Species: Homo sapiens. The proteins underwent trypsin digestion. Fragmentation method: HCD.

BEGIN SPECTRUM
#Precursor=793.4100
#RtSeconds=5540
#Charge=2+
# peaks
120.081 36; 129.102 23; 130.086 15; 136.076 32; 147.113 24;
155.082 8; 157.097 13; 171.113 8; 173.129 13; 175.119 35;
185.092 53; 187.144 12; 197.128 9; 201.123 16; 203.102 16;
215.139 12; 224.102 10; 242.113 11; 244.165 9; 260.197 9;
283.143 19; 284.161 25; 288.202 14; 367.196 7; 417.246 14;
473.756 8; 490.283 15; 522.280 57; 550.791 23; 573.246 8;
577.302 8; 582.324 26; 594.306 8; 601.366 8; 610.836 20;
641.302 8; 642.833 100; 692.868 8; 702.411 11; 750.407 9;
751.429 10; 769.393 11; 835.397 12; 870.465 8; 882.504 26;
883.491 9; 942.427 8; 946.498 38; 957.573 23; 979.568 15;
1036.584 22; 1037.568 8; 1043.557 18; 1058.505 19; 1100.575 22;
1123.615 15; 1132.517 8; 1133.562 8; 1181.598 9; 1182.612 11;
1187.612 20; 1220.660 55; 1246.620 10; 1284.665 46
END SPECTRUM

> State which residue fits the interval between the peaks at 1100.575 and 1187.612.
The difference is 87.037, which corresponds to serine (S), residue mass 87.032.

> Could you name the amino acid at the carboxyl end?
R, arginine.

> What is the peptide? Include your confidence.
#1 TTVPSGPPM(+15.99)TAILER, probability 0.99

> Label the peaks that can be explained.
| m/z | ion |
|---|---|
| 155.082 | int. GP |
| 173.129 | int. TV-CO |
| 175.119 | y1+ |
| 185.092 | b2-H2O+ |
| 197.128 | int. VP |
| 201.123 | int. TV |
| 203.102 | b2+ |
| 224.102 | int. PSG-H2O |
| 242.113 | int. PSG |
| 284.161 | b3-H2O+ |
| 417.246 | y3+ |
| 473.756 | y8++ |
| 490.283 | y9-CH4SO++ |
| 522.280 | y9++ |
| 550.791 | y10++ |
| 594.306 | y11++ |
| 601.366 | y5+ |
| 610.836 | y12-CH4SO++ |
| 642.833 | y12++ |
| 702.411 | y6+ |
| 882.504 | y8-CH4SO+ |
| 946.498 | y8+ |
| 1036.584 | y10-CH4SO+ |
| 1043.557 | y9+ |
| 1100.575 | y10+ |
| 1123.615 | y11-CH4SO+ |
| 1187.612 | y11+ |
| 1220.660 | y12-CH4SO+ |
| 1284.665 | y12+ |

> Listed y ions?
y1, y3, y5, y6, y8, y9, y10, y11 and y12.

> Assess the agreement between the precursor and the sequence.
The expected m/z is 793.4163, making the error -8.0 ppm.

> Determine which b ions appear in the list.
b2.